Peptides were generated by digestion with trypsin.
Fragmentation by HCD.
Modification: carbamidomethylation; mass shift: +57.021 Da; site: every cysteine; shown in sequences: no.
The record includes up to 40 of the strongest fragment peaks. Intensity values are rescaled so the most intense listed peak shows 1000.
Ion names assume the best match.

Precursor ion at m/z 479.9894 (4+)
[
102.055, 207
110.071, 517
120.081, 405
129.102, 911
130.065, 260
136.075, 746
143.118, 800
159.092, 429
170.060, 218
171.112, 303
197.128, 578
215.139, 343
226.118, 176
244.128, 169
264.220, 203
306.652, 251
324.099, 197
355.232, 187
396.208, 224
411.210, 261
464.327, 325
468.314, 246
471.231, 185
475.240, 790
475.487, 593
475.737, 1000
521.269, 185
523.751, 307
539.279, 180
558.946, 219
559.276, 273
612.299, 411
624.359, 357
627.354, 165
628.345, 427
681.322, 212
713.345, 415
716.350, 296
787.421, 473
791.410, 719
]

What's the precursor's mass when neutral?
1915.928 Da, calculated as (m/z − 1.00728) × 4.

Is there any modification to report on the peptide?
Negative.

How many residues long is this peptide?
It contains 15 residues.

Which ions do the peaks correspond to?
m/z 475.240: y3 +WNR
m/z 612.299: y4 +H
m/z 306.652: y4^2
m/z 713.345: y5 +T
m/z 523.751: y7^2 +FW
m/z 411.210: y9^3 +GK
m/z 716.350: y11^2 +AE
m/z 558.946: y13^3 +DK
m/z 539.279: b5-H2O
m/z 102.055: a1
m/z 215.139: a2
m/z 475.487: precursor-H2O^4
m/z 475.737: precursor-NH3^4
m/z 244.128: int(DK)
m/z 110.071: immonium H
m/z 120.081: immonium F
m/z 159.092: immonium W
m/z 559.276: y13^3 13C

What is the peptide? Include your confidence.
EIDKAEGKFWTHWNR (near certain)

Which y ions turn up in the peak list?
y3, y4, y5, y7, y9, y11 and y13.

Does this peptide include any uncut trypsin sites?
2, on the C-terminal side of K4 and K8.